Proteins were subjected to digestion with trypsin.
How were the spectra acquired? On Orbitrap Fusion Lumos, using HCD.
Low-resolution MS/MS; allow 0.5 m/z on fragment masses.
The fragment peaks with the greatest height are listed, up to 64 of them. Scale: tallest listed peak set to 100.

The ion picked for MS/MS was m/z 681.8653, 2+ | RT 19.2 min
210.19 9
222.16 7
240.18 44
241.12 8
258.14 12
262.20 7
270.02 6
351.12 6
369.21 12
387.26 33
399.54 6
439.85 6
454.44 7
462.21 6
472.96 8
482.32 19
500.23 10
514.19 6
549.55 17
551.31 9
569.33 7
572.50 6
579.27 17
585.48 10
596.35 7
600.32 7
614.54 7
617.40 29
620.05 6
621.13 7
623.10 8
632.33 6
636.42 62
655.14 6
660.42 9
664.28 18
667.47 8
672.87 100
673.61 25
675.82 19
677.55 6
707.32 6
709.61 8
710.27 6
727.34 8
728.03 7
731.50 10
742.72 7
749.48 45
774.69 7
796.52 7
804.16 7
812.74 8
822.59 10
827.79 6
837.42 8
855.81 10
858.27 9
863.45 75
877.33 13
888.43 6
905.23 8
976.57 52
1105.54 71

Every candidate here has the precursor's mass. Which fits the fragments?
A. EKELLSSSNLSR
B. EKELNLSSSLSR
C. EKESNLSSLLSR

B; EKELNLSSSLSR.

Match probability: 99%
Fragment assignments:
240.18: b2-H2O
258.14: b2
262.20: y2
369.21: b3-H2O
387.26: b3
462.21: y4
482.32: b4-H2O
500.23: b4
551.31: b10++
596.35: b5-H2O
617.40: y11++
636.42: y6
672.87: precursor-H2O++
727.34: b6
731.50: y7-H2O
749.48: y7
796.52: b7-H2O
863.45: y8
976.57: y9
1105.54: y10